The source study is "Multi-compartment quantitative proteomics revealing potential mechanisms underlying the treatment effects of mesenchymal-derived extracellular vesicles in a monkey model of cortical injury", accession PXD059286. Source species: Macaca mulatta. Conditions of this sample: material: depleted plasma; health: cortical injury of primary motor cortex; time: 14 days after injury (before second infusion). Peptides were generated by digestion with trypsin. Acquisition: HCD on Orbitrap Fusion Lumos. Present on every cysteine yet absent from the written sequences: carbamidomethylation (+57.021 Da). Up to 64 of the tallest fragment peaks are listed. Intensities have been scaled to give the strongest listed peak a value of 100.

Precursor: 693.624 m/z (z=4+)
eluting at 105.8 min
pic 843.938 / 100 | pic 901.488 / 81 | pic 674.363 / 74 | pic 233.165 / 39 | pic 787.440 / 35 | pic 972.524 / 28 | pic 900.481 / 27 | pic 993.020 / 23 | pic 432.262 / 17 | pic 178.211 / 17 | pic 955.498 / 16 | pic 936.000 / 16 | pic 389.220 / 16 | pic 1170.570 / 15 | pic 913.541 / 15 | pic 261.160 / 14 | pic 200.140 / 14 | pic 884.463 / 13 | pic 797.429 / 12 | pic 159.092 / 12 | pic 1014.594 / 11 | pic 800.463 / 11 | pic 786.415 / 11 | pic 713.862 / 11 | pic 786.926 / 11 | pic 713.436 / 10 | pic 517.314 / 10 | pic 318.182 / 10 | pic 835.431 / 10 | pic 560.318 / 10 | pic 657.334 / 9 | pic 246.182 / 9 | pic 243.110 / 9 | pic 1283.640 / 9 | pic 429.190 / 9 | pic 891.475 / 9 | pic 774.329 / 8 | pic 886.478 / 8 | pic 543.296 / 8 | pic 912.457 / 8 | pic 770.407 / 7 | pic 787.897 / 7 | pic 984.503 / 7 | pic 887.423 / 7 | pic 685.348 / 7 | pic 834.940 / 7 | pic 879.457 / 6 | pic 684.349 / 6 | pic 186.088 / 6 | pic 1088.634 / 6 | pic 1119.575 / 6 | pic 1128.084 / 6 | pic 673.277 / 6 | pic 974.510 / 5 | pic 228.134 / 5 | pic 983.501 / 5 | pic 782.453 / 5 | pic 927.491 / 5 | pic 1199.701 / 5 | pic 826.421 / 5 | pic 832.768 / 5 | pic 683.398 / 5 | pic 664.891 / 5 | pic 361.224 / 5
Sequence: LFGAKPVSLTGKQEDDLANINQWVK - 99%
Theoretical neutral mass: 2770.4654 Da; Explained intensity: 83%; Bonds covered: 18 of 24; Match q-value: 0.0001; Neutral mass: 2770.467 Da
Explained peaks: b(16)^2 = 843.938 | y(7) = 901.488 | y(5) = 674.363 | a(2) = 233.165 | y(6) = 787.440 | y(8) = 972.524 | b(17)^2 = 900.481 | b(19)^2 = 993.020 | y(3) = 432.262 | y(8)-17 = 955.498 | b(18)^2 = 936.000 | b(4) = 389.220 | b(9) = 913.541 | b(2) = 261.160 | internal-AK = 200.140 | y(7)-17 = 884.463 | Imm-W = 159.092 | b(10) = 1014.594 | b(8) = 800.463 | b(15)^2 = 786.415 | y(12)-18^2 = 713.862 | b(7) = 713.436 | b(5) = 517.314 | b(3) = 318.182 | b(16)-17^2 = 835.431 | y(4) = 560.318 | y(5)-17 = 657.334 | y(2) = 246.182 | internal-NQ = 243.110 | internal-NQW = 429.190 | b(17)-18^2 = 891.475 | y(4)-17 = 543.296 | y(6)-17 = 770.407 | b(19)-17^2 = 984.503 | b(16)-18^2 = 834.940 | y(15)^2 = 879.457 | internal-AN = 186.088 | y(20)-17^2 = 1119.575 | y(20)^2 = 1128.084 | internal-NI = 228.134 | b(8)-18 = 782.453 | b(18)-17^2 = 927.491 | b(12) = 1199.701 | a(4) = 361.224